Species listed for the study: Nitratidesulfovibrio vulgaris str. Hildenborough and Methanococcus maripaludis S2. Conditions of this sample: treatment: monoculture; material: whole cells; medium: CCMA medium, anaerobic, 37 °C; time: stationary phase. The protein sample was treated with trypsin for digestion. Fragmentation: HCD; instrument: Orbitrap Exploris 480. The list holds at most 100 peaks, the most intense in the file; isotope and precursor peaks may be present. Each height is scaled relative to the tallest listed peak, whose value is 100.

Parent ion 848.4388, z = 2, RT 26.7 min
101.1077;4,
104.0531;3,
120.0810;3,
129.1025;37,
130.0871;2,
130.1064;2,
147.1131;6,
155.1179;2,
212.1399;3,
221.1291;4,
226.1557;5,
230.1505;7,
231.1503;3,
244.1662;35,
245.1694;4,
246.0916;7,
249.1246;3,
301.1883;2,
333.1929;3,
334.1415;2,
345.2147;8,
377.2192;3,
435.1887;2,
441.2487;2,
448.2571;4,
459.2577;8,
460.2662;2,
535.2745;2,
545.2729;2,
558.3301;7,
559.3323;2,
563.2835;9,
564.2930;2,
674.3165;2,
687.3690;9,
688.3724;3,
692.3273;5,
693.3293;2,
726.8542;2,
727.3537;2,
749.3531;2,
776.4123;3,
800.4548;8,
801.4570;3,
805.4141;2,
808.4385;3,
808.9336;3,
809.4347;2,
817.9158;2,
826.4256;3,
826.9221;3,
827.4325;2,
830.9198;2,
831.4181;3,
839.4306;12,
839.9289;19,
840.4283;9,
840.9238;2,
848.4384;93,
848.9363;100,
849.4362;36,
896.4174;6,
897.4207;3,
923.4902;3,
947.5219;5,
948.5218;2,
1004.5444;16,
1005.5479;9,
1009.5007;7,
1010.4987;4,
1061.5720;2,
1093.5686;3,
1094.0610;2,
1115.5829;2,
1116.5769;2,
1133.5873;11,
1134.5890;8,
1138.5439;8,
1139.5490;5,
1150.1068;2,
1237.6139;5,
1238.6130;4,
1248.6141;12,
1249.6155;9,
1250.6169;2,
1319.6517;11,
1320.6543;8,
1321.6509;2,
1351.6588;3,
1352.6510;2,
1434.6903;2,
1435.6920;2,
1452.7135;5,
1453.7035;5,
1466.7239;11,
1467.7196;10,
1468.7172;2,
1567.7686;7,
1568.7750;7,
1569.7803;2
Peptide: KTFADEGFIEVNTPK (99%)
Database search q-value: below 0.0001
Observed mass: 1694.863 Da
Order not shown by the fragments: none
Fragment ions:
  147.11 y1
  244.17 y2
  345.21 y3
  459.26 y4
  558.33 y5
  687.37 y6
  800.45 y7
  947.52 y8
  1004.54 y9
  1133.59 y10
  1248.61 y11
  1319.65 y12
  1466.72 y13
  1567.77 y14
  230.15 b2
  377.22 b3
  448.26 b4
  563.28 b5
  692.33 b6
  749.35 b7
  896.42 b8
  1009.50 b9
  1138.54 b10
  1237.61 b11
  1351.66 b12
  1452.71 b13
  726.85 b13++
  129.10 y1-H2O
  130.09 y1-NH3
  226.16 y2-H2O
  441.25 y4-H2O
  1115.58 y10-H2O
  212.14 b2-H2O
  545.27 b5-H2O
  674.32 b6-H2O
  1434.69 b13-H2O
  101.11 a1
  839.43 parent-H2O++
  839.93 parent-NH3++
  848.44 parent++
  221.13 TF-CO internal
  249.12 TF internal
  334.14 FAD internal
  435.19 TFAD internal
  120.08 imm F
  130.11 y1-H2O isotope
  245.17 y2 isotope
  559.33 y5 isotope
  688.37 y6 isotope
  693.33 b6 isotope
  727.35 b13++ isotope
  801.46 y7 isotope
  840.43 parent-NH3++ isotope
  840.92 parent-NH3++ 2nd isotope
  848.94 parent++ isotope
  849.44 parent++ 2nd isotope
  897.42 b8 isotope
  948.52 y8 isotope
  1005.55 y9 isotope
  1010.50 b9 isotope
  1116.58 y10-H2O isotope
  1134.59 y10 isotope
  1139.55 b10 isotope
  1238.61 b11 isotope
  1249.62 y11 isotope
  1250.62 y11 2nd isotope
  1320.65 y12 isotope
  1321.65 y12 2nd isotope
  1352.65 b12 isotope
  1435.69 b13-H2O isotope
  1467.72 y13 isotope
  1468.72 y13 2nd isotope
  1568.78 y14 isotope
  1569.78 y14 2nd isotope